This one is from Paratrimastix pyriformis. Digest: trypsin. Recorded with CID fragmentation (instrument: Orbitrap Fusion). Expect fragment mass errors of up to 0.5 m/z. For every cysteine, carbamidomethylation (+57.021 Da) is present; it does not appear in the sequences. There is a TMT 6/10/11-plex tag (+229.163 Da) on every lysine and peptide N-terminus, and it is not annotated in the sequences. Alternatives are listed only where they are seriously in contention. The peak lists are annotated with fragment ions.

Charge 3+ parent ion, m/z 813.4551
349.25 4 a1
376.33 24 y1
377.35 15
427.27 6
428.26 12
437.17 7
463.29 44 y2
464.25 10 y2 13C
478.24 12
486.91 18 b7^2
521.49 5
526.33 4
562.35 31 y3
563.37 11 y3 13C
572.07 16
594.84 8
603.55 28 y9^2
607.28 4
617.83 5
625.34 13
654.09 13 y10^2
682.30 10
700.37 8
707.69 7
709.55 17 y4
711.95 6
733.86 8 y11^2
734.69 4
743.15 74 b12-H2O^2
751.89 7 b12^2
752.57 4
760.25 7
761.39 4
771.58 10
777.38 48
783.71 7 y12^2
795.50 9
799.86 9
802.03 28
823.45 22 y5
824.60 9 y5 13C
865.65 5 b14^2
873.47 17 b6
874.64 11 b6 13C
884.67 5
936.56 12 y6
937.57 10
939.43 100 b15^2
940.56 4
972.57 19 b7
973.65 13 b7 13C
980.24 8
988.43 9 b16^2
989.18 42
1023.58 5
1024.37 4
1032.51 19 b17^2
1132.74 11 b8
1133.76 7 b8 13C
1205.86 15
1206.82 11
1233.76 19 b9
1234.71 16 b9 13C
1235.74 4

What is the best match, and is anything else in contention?
FPNATLVCTPTALNFVSK, confident, 99%

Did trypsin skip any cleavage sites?
No missed sites.

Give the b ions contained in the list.
b6, b7, b8, b9, b12, b14, b15, b16 and b17.

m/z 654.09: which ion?
Identity of m/z 654.09: y10^2 - the last 10 residues (TPTALNFVSK), charge 2+.

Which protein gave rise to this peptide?
Flavo-diiron protein FprA1 (PAPYR_9608, A0ABQ8UF57), residues 539 to 556.